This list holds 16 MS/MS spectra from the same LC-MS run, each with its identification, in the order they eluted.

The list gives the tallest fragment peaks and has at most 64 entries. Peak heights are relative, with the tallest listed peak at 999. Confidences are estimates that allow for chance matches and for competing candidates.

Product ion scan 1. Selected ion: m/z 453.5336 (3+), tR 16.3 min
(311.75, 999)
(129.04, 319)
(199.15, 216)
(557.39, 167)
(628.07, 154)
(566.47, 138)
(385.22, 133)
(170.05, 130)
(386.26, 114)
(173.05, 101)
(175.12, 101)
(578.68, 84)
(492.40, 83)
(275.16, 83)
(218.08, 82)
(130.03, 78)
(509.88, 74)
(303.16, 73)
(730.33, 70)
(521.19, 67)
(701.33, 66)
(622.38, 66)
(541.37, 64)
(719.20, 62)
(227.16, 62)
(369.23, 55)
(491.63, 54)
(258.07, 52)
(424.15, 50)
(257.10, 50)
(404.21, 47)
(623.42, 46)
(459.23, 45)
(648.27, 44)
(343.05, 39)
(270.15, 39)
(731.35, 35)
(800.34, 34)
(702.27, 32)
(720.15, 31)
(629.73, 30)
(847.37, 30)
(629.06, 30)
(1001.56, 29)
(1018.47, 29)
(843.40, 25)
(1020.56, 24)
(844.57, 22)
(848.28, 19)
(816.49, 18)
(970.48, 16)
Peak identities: 175.12 y1, 218.08 a2, 275.16 y7-H2O³⁺ or y7-NH3³⁺, 311.75 b6²⁺, 557.39 y10²⁺
Proposed peptide: NMMAACDPRHGR [confident]
Bonds covered: 3 of 11 | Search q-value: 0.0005

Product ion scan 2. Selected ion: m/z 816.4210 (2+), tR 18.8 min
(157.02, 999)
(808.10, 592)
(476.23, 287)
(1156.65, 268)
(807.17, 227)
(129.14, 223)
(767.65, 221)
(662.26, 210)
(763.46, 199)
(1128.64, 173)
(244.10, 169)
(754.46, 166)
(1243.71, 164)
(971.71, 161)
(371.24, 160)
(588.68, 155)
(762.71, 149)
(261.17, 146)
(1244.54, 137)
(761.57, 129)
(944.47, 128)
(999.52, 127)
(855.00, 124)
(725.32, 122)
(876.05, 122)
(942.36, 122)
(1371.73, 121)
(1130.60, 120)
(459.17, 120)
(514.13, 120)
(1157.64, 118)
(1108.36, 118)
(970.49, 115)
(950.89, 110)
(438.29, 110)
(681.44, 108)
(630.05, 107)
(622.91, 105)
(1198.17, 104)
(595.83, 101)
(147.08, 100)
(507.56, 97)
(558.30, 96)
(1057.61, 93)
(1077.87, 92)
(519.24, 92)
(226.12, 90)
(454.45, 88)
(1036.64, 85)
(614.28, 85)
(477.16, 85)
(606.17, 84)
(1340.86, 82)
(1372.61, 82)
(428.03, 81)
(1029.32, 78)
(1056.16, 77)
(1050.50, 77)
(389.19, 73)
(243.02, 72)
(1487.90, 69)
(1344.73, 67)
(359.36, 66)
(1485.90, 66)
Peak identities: 129.14 y1-H2O, 147.08 y1, 243.02 y2-H2O, 244.10 y2-NH3, 261.17 y2, 371.24 a3 or y3-H2O, 389.19 y3, 459.17 y4-NH3, 476.23 y4, 477.16 y4 iso1, 558.30 y5-NH3, 662.26 y6, 754.46 b6, 970.49 b8, 1057.61 b9, 1128.64 a10, 1156.65 b10, 1157.64 b10 iso1, 1243.71 b11, 1244.54 b11 iso1, 1344.73 y12-H2O, 1371.73 b12, 1372.61 b12 iso1, 1485.90 b13
Proposed peptide: LRENQLSESVSQNK [confident]
Bonds covered: 7 of 13 | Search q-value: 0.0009

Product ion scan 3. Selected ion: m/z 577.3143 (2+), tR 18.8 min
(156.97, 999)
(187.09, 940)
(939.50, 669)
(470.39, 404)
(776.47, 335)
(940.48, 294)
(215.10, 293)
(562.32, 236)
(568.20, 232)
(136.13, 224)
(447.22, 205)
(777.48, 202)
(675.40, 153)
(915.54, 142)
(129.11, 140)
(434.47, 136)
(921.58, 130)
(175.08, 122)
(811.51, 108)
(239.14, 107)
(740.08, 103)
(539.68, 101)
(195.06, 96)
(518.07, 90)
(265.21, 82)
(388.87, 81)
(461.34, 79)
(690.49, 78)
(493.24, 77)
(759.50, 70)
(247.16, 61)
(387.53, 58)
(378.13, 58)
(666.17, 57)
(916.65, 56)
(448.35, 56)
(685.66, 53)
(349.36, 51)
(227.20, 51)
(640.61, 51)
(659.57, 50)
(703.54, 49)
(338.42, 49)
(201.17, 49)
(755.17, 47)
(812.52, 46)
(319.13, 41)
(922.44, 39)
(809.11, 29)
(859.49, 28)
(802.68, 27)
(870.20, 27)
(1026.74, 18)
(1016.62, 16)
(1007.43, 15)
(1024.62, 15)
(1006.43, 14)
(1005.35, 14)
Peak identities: 129.11 y1-H2O, 136.13 Imm-Y, 187.09 a2, 215.10 b2, 338.42 y6²⁺, 378.13 b3, 388.87 y7²⁺, 447.22 y4, 448.35 y4 iso1, 470.39 y8²⁺, 562.32 y5, 568.20 p-H2O²⁺, 675.40 y6, 759.50 y7-NH3, 776.47 y7, 777.48 y7 iso1, 921.58 y8-H2O, 939.50 y8, 940.48 y8 iso1
Proposed peptide: TIYTIDGSRK [confident]
Bonds covered: 5 of 9 | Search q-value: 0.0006

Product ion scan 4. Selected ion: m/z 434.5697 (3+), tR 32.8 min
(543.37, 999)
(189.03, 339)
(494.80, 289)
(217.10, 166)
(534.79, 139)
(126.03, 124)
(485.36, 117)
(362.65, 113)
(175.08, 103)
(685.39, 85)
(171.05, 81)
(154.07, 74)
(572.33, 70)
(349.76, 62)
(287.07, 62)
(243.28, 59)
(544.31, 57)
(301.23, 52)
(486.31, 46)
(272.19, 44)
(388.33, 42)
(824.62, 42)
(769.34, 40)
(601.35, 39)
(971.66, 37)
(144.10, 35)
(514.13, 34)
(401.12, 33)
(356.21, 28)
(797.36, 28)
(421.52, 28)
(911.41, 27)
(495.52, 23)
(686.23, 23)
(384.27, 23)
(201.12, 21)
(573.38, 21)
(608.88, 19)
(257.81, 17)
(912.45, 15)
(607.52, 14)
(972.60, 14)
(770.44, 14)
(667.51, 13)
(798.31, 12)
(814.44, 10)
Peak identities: 175.08 y1, 189.03 a2, 217.10 b2, 243.28 y4²⁺, 272.19 y2-NH3, 362.65 y9³⁺, 388.33 y3, 421.52 y7²⁺, 485.36 y4, 486.31 y4 iso1, 494.80 y8²⁺, 534.79 y9-NH3²⁺ or y9-H2O²⁺, 543.37 y9²⁺, 572.33 y5, 573.38 y5 iso1, 685.39 y6, 686.23 y6 iso1
Proposed peptide: SEPFRISPVNR [confident]
Bonds covered: 8 of 10 | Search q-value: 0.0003

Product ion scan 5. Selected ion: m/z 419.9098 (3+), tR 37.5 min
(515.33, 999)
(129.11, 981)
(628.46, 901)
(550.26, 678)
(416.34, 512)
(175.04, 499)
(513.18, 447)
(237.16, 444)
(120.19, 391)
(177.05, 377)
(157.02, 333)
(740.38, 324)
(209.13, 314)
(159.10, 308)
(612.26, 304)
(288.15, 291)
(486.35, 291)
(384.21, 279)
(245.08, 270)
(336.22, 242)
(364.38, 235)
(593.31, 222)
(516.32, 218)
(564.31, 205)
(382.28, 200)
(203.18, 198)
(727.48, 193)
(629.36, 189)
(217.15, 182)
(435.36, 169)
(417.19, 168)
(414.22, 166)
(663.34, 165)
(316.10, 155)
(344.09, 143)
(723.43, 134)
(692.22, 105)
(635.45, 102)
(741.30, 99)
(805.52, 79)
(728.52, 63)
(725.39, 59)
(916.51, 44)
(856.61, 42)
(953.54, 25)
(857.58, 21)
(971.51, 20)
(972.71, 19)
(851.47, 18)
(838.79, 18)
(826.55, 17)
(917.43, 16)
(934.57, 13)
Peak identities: 157.02 y1-H2O, 175.04 y1, 288.15 y2, 316.10 b6²⁺, 364.38 y6²⁺, 384.21 b4-H2O, 414.22 p-H2O³⁺, 416.34 y3, 417.19 y3 iso1, 486.35 y8²⁺, 515.33 y4, 516.32 y4 iso1, 612.26 b6-H2O, 628.46 y5, 629.36 y5 iso1, 725.39 b7-H2O, 727.48 y6, 728.52 y6 iso1, 856.61 y7, 857.58 y7 iso1, 971.51 y8
Proposed peptide: QSADEVIVKLR [confident]
Bonds covered: 8 of 10 | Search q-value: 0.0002

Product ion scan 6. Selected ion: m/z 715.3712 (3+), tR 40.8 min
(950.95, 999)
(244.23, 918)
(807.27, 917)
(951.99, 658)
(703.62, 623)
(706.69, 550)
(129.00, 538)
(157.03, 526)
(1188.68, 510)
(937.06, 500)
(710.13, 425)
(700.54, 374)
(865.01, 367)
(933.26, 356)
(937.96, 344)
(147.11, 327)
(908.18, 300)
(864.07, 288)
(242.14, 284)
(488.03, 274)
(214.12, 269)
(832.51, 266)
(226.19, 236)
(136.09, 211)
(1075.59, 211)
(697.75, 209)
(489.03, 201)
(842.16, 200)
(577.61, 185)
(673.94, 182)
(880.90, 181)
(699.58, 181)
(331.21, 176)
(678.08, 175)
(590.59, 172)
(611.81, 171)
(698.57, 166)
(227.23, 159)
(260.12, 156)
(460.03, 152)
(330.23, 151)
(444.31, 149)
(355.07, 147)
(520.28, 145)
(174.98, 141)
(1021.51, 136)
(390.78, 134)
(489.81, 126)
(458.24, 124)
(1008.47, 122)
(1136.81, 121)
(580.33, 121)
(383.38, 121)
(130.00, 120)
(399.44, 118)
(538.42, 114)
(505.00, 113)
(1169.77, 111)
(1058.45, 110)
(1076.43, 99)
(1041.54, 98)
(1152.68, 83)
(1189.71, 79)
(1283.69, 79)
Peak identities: 147.11 y1, 226.19 b2-H2O or y2-H2O, 244.23 y2 or b2, 331.21 y3 or b3, 807.27 b14²⁺, 864.07 b15²⁺, 950.95 y17²⁺ or b17²⁺, 1021.51 y9
Proposed peptide: SRSERPPTVLMTEELSSPK [confident]
Bonds covered: 4 of 18 | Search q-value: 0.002

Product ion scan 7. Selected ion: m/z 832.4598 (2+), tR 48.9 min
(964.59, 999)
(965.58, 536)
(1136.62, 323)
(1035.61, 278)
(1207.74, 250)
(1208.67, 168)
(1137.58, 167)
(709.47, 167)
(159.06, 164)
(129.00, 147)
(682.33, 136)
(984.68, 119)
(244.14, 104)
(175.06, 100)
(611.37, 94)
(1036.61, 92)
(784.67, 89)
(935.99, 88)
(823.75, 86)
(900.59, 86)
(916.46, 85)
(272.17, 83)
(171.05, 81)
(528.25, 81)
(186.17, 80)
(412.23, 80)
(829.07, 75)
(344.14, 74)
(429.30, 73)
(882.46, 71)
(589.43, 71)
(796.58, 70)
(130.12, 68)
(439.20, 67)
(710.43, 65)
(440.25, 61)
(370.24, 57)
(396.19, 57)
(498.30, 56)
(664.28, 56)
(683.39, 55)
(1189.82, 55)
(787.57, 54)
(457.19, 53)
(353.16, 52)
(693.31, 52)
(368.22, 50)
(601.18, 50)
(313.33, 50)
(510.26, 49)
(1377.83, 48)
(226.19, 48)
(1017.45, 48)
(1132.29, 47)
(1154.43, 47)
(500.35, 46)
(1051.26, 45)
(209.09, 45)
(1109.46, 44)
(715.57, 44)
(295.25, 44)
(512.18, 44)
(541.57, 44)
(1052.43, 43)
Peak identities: 159.06 b2, 175.06 y1, 344.14 b4, 429.30 a5, 439.20 b5-H2O, 457.19 b5, 498.30 y4-NH3, 500.35 a6, 510.26 b6-H2O, 528.25 b6, 611.37 b7-H2O, 682.33 b8-H2O, 709.47 y6, 710.43 y6 iso1, 796.58 y7, 823.75 p-H2O²⁺, 964.59 y9, 965.58 y9 iso1, 1035.61 y10, 1036.61 y10 iso1, 1136.62 y11, 1137.58 y11 iso1, 1189.82 y12-H2O, 1207.74 y12, 1208.67 y12 iso1, 1377.83 y14
Proposed peptide: ASQGLATAPASPPVLQR [confident]
Bonds covered: 10 of 16 | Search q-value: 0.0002

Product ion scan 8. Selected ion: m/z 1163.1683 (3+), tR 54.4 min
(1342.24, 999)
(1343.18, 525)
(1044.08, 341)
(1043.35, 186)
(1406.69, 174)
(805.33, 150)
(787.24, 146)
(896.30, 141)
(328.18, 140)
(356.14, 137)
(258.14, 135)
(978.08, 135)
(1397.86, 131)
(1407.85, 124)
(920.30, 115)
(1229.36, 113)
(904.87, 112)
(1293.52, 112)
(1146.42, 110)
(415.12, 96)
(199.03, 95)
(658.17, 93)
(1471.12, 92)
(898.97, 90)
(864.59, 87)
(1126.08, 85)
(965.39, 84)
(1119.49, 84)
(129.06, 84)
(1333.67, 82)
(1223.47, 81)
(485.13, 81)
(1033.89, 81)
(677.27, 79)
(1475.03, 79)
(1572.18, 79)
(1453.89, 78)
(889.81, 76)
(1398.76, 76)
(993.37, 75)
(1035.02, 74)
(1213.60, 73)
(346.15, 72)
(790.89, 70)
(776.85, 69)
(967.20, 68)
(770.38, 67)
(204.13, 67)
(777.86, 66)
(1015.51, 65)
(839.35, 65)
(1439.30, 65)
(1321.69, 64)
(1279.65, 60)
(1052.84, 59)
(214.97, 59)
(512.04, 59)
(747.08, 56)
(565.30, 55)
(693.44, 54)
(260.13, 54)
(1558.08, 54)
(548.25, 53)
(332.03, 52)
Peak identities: 129.06 y1-H2O, 199.03 b2-H2O, 260.13 y2, 328.18 b3-H2O, 346.15 b3, 415.12 b4-H2O, 548.25 b5, 658.17 b6-H2O, 677.27 y18³⁺, 776.85 y21³⁺, 787.24 b7-H2O, 790.89 y14²⁺, 805.33 b7, 864.59 y8, 898.97 y16²⁺, 993.37 y9, 1043.35 y19²⁺, 1223.47 y11, 1229.36 y22²⁺, 1293.52 y23²⁺, 1321.69 y12-NH3, 1342.24 y24²⁺, 1397.86 y25-H2O²⁺ or b25-H2O²⁺, 1406.69 b25²⁺ or y25²⁺, 1471.12 b26²⁺ or y26²⁺, 1572.18 y28²⁺
Proposed peptide: ESESDQEPEEEIGMTSEKNDETESTETSVLK [confident]
Bonds covered: 14 of 30 | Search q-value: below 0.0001

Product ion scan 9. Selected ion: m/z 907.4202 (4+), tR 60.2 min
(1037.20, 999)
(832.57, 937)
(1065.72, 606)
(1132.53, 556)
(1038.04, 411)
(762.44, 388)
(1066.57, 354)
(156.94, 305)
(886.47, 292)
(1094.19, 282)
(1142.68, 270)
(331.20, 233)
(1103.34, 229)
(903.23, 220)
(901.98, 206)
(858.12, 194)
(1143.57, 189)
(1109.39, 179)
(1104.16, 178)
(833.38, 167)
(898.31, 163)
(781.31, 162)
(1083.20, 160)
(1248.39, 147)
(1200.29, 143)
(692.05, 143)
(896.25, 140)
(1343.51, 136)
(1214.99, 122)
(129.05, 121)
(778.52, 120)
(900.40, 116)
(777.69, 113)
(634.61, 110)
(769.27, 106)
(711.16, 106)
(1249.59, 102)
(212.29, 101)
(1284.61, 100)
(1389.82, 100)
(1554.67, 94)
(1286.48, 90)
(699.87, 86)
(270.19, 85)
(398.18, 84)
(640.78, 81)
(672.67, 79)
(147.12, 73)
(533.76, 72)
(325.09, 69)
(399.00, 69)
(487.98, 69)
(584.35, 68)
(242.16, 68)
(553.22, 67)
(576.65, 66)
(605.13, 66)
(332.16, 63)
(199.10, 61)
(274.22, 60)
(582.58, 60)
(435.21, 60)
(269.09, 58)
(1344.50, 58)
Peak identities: 129.05 y1-H2O, 147.12 y1, 331.20 y3, 487.98 b10²⁺, 533.76 y9²⁺, 584.35 y5-H2O, 672.67 b15²⁺, 692.05 y19³⁺, 762.44 y22³⁺, 777.69 b18²⁺, 781.31 y23³⁺, 832.57 y25³⁺, 886.47 y8-NH3 or y16²⁺, 1037.20 y19²⁺, 1065.72 y20²⁺, 1094.19 y21²⁺, 1132.53 b12, 1142.68 y22²⁺, 1248.39 y25²⁺, 1284.61 y11, 1286.48 b14, 1343.51 b15, 1344.50 b15 iso1, 1554.67 b18 or y31²⁺
Proposed peptide: GSSEASPSRDASPGGPGGPGFASTDISMYTLSRDPSK [probable]
Bonds covered: 11 of 36 | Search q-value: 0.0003

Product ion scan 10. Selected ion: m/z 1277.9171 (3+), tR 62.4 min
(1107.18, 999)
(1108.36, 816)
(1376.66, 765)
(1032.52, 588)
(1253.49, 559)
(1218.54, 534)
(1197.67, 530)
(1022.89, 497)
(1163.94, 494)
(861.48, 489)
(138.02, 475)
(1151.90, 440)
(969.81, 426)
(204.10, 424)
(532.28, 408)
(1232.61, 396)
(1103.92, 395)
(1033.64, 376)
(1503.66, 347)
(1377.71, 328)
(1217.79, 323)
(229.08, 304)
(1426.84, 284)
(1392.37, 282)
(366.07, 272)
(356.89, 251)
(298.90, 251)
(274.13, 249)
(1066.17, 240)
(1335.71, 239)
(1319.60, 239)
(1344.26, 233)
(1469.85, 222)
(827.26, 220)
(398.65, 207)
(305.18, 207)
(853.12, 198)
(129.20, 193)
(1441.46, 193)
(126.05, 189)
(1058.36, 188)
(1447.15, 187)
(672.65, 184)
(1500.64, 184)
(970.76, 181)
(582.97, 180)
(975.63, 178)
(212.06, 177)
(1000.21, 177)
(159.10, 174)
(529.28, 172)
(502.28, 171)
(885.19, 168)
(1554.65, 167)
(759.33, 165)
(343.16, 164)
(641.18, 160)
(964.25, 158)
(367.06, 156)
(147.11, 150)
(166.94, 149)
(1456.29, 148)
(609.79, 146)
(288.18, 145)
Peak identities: 129.20 y1-H2O, 147.11 y1, 159.10 Imm-W, 212.06 b2-NH3, 229.08 b2, 288.18 y3-NH3, 305.18 y3, 343.16 b3, 529.28 b4, 532.28 y5, 609.79 y12²⁺, 641.18 b5-NH3, 861.48 y9, 1032.52 y11, 1033.64 y11 iso1, 1163.94 y34³⁺, 1218.54 y12, 1319.60 y13, 1344.26 y27²⁺, 1376.66 y14, 1377.71 y14 iso1, 1456.29 y29-H2O²⁺, 1500.64 y30²⁺
Proposed peptide: NNNWESSANKPVSGWGEGGQNEIGTWGNGGNTNLASK [probable]
Bonds covered: 13 of 36 | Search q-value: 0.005

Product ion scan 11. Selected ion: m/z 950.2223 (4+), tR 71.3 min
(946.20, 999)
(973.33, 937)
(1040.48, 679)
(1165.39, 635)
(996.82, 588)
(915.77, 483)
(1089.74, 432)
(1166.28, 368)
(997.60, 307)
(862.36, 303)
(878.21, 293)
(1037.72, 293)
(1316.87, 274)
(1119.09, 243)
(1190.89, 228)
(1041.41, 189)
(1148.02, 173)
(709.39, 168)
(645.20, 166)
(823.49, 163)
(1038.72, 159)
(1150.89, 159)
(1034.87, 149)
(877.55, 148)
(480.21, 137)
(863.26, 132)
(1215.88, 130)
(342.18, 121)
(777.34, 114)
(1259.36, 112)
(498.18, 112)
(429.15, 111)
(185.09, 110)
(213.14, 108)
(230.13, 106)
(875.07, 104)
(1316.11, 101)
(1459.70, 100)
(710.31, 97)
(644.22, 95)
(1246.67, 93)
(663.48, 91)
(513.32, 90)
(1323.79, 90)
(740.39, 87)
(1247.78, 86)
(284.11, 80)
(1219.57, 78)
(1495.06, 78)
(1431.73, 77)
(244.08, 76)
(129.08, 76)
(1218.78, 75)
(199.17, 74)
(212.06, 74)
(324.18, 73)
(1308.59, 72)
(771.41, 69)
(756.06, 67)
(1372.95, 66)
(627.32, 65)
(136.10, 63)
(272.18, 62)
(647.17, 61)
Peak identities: 212.06 b2-H2O, 213.14 b2-NH3, 230.13 b2, 272.18 y2, 342.18 b3-NH3, 429.15 b4-NH3, 513.32 y4, 709.39 y6, 710.31 y6 iso1, 777.34 y21³⁺, 823.49 y7, 915.77 y25³⁺, 946.20 p-H2O⁴⁺, 973.33 y27³⁺, 996.82 y28³⁺, 1037.72 y9, 1038.72 y9 iso1, 1040.48 y29³⁺, 1150.89 y10, 1165.39 y21²⁺, 1215.88 y22²⁺, 1259.36 y23²⁺, 1372.95 y25²⁺
Proposed peptide: QTESSFMAGDINSTPTLNRGTMGNHLLTNPVLQPR [probable]
Bonds covered: 14 of 34 | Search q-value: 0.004

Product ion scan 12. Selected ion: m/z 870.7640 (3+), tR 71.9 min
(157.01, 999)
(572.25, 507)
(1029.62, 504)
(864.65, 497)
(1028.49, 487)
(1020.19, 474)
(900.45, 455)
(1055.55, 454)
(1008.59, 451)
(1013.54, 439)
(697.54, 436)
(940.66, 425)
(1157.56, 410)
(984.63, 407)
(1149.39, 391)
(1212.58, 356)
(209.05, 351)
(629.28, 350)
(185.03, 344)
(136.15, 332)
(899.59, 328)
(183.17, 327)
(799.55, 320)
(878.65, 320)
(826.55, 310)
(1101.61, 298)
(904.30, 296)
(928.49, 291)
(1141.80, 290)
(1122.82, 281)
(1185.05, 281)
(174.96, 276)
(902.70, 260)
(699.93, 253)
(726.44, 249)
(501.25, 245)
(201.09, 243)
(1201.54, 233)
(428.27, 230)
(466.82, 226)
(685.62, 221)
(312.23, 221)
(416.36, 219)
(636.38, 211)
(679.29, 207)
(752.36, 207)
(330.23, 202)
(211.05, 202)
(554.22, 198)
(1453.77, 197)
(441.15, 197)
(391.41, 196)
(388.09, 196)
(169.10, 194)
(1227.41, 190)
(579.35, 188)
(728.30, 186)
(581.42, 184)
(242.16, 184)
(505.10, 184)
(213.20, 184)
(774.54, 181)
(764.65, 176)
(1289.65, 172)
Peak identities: 136.15 Imm-Y, 157.01 y1-H2O, 209.05 b2, 388.09 y3-NH3, 554.22 b5-H2O, 572.25 b5, 579.35 b10²⁺, 629.28 y5, 699.93 b12²⁺, 726.44 b13-H2O²⁺, 728.30 y6, 752.36 b7-H2O, 799.55 y7, 900.45 y8, 1020.19 y18²⁺, 1028.49 y9 or b9, 1101.61 y19²⁺, 1157.56 b10, 1201.54 y21²⁺, 1212.58 y11, 1453.77 y13
Proposed peptide: HASIYPTEEELQAIQTAVSHTER [confident]
Bonds covered: 9 of 22 | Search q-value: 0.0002

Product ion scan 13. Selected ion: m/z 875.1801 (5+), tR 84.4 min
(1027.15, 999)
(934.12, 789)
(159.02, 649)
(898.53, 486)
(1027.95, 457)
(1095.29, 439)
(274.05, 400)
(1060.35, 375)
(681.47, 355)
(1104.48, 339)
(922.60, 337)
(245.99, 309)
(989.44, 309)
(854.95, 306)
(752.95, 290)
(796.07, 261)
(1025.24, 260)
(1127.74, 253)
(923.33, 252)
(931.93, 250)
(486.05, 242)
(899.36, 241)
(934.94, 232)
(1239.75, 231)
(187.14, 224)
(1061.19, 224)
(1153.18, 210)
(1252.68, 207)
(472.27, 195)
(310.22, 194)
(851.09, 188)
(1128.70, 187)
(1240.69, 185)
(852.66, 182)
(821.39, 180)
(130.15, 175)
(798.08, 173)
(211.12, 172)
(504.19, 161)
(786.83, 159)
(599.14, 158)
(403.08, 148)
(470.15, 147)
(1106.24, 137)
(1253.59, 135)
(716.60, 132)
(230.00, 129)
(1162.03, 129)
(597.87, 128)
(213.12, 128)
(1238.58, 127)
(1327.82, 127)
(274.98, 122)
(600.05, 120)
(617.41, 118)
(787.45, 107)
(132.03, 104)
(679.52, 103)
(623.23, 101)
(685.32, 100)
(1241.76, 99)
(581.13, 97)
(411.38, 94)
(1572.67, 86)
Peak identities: 130.15 y1-NH3, 159.02 Imm-W, 245.99 a2, 274.05 b2, 403.08 b3, 411.38 y7²⁺, 472.27 y4, 486.05 b4-H2O, 504.19 b4, 599.14 b5-H2O, 617.41 b5, 798.08 y13²⁺, 821.39 y7, 854.95 y15²⁺, 898.53 y16²⁺, 931.93 b16²⁺, 989.44 b17²⁺, 1025.24 b18²⁺, 1027.15 y18²⁺ or y28³⁺, 1060.35 b19²⁺, 1095.29 b20-H2O²⁺, 1252.68 y34³⁺, 1327.82 y25²⁺
Proposed peptide: SWETLPFGHTHFDYSGDAASIWASGGHMDQMMFSDHSTK [probable]
Bonds covered: 14 of 38 | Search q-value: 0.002

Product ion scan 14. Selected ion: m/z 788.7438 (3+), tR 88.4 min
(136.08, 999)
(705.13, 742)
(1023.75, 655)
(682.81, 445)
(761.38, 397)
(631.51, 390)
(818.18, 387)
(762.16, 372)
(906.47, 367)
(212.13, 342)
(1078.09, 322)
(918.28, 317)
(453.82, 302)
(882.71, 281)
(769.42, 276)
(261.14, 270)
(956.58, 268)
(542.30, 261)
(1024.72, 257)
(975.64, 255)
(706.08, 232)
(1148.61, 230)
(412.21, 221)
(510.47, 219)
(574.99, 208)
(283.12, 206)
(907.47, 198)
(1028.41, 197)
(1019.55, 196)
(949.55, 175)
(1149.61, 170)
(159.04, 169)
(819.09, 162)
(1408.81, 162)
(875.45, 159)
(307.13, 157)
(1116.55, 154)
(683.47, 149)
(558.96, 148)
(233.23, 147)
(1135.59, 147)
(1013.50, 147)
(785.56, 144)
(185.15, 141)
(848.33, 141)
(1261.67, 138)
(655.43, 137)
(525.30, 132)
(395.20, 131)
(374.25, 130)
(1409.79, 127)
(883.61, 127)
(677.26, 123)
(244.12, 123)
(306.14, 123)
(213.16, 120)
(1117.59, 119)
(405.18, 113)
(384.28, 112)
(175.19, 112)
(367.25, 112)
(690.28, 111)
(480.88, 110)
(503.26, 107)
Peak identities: 159.04 Imm-W, 261.14 y2, 367.25 y6²⁺, 374.25 y3, 558.96 b11²⁺, 818.18 b8, 819.09 b8 iso1, 875.45 b9, 949.55 y8, 1116.55 b11, 1117.59 b11 iso1, 1135.59 y9
Proposed peptide: GGSERETTGIQIWSEVFLINK [probable]
Bonds covered: 8 of 20 | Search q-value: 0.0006

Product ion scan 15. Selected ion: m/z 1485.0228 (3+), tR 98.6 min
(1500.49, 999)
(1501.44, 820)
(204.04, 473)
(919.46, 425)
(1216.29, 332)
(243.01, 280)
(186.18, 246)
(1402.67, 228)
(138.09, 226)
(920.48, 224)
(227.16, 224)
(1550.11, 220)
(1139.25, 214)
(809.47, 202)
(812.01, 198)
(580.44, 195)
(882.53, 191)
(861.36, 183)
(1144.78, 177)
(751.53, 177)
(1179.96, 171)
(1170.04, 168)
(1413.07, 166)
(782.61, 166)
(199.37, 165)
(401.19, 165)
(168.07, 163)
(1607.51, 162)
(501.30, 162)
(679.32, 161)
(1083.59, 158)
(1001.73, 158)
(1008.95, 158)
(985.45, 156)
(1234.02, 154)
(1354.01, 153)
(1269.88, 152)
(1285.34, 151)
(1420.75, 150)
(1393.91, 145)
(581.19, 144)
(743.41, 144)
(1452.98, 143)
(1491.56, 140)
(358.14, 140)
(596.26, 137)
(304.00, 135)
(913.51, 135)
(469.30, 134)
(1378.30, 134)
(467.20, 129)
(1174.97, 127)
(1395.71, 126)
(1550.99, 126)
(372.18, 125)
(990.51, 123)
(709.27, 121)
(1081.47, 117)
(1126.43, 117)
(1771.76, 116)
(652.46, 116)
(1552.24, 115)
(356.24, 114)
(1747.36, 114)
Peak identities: 199.37 a2, 227.16 b2, 304.00 y2, 467.20 y3, 469.30 b4, 580.44 y4, 709.27 y5, 812.01 y20³⁺, 913.51 b8, 919.46 y7, 920.48 y7 iso1, 1452.98 y25²⁺
Proposed peptide: LLNQEEGEYYNVPVADADNCSLLQKFEACNYPLELYER [probable]
Bonds covered: 10 of 37 | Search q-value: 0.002

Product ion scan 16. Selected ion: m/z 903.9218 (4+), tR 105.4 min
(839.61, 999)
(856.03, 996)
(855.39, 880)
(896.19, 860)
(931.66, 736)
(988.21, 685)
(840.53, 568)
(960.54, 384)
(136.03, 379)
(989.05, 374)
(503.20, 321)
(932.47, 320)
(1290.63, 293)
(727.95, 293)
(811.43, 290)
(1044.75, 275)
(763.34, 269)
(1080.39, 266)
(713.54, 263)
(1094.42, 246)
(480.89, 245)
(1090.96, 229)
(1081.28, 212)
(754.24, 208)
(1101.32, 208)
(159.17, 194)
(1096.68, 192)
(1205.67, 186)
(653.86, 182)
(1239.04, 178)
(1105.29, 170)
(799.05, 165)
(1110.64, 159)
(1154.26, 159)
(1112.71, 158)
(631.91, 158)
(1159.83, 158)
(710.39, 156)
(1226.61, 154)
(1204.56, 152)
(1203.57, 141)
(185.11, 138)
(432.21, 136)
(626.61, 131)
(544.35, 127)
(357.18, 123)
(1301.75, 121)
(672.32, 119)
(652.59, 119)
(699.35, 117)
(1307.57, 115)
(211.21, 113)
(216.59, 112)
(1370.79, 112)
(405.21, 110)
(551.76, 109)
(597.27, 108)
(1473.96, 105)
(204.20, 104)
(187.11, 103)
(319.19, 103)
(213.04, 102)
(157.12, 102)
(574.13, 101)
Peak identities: 136.03 Imm-Y, 157.12 y1-H2O, 159.17 Imm-W, 357.18 y5²⁺, 672.32 y10²⁺, 713.54 y5, 839.61 y14²⁺, 896.19 y15²⁺, 931.66 y16²⁺, 988.21 y17²⁺, 1044.75 y18²⁺, 1080.39 y19²⁺, 1090.96 y29³⁺, 1239.04 y22²⁺, 1307.57 b13
Proposed peptide: GPSTEATDFTEGNFAILALGGGYLHWGHFEMMR [probable]
Bonds covered: 11 of 32 | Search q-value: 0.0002

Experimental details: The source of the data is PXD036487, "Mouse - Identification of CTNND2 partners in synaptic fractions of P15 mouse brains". The biological source of the sample is Mus musculus. Proteolysis: trypsin. MS2 spectra: HCD, acquired on Orbitrap Fusion. Fragment m/z values are accurate only to about 0.5.